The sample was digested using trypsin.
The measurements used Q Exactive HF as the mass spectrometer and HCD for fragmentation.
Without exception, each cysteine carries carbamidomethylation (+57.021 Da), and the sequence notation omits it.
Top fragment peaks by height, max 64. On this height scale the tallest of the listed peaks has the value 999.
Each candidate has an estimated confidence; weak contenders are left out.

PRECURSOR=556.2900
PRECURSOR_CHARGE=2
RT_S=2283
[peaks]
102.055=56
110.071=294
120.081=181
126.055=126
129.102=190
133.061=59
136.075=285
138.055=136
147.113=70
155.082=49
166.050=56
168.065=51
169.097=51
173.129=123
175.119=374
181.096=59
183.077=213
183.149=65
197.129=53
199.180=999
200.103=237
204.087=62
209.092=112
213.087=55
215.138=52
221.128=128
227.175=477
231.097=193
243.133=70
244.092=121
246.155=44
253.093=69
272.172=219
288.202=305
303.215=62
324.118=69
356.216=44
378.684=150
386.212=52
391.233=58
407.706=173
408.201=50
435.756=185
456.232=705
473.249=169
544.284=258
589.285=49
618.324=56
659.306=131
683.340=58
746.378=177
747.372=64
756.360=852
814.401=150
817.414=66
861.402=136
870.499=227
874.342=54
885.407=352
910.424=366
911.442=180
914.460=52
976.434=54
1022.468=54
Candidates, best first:
  LIEPDASNPR - 99%
Mods: none | Calculated mass: 1110.5669 Da | Mass error: -1.3 ppm | Share of listed intensity explained: 39% | Precursor neutral mass: 1110.565 Da
Annotated peaks: immonium E 102.06, y1 175.12, a2 199.18, b2 227.18, y2 272.17, b3 356.22, y7^2+ 378.68, y3 386.21, y4 473.25, y5 544.28, y6 659.31, y7 756.36, y8 885.41